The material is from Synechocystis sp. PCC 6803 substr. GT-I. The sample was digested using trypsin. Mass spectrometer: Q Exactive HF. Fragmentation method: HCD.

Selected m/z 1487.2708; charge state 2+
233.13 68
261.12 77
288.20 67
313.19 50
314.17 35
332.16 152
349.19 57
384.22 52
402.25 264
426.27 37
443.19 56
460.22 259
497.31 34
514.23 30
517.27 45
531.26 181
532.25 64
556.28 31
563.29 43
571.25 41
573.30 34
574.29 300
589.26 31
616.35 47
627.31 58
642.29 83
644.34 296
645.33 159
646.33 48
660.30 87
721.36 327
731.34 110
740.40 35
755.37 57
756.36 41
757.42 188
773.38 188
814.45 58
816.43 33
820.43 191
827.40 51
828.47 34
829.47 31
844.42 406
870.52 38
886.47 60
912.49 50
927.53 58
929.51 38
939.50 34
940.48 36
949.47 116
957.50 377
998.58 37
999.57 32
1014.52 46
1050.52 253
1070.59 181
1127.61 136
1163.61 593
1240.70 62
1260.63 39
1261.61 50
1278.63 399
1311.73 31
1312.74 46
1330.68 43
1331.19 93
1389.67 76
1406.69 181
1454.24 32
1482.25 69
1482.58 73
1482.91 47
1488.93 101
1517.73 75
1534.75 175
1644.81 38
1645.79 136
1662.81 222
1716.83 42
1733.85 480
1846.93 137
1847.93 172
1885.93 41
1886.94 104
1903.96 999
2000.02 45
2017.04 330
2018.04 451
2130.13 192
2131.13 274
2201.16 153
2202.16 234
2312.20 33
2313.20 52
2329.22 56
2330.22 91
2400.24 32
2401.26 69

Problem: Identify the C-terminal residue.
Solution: Arginine (R).

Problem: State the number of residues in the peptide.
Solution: Peptide length = 27 residues.

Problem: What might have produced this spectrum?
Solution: IAEPYAQALIGLAQQQN[Deamidated]LTEVFGDNLR - 99%

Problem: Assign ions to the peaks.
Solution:
1903.96: y17+
1163.61: y10+
1733.85: y15+
2018.04: y18+ iso1
844.42: b8+
1278.63: y11+
957.50: b9+
2017.04: y18+
721.36: y6+
574.29: b5+
644.34: PYAQAL internal
2131.13: y19+ iso1
402.25: y3+
460.22: PYAQ internal
1050.52: y9+
2202.16: y20+ iso1
1662.81: y14+
2130.13: y19+
820.43: y7+
773.38: b7+
1070.59: b10+
531.26: PYAQA internal
1406.69: y12+
1534.75: y13+
1847.93: y16+ iso1
2201.16: y20+
332.16: PYA internal
1846.93: y16+
1127.61: b11+
1645.79: y14-NH3+
949.47: y8+
1886.94: y17-NH3+
1331.19: y24++ iso1
2330.22: y21+ iso1
261.12: PY internal
1389.67: y12-NH3+
1517.73: y13-NH3+
2401.26: b22+ iso1
233.13: PY-CO internal
288.20: y2+
1240.70: b12+
627.31: b6-H2O+
755.37: b7-H2O+
2329.22: y21+
384.22: AQAL internal
2313.20: y21-NH3+ iso1
827.40: b8-NH3+
313.19: QAL internal
1261.61: y11-NH3+
1312.74: b13+ iso1
2000.02: y18-NH3+
517.27: y4+
1330.68: y24++
1716.83: y15-NH3+
1885.93: y17-H2O+
1260.63: y11-H2O+
929.51: a9+
1644.81: y14-H2O+
426.27: QALI internal
940.48: b9-NH3+
314.17: b3+
939.50: b9-H2O+
2312.20: y21-NH3+
816.43: a8+
2400.24: b22+
556.28: b5-H2O+
1311.73: b13+

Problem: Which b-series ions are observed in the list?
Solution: b3, b5, b7, b8, b9, b10, b11, b12, b13 and b22.

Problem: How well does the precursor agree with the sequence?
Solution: The m/z calculates to 1487.2695, so the error is +0.9 ppm.

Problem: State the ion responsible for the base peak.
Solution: m/z 1903.96 represents y17+, namely the last 17 residues (GLAQQQNLTEVFGDNLR), charge 1+.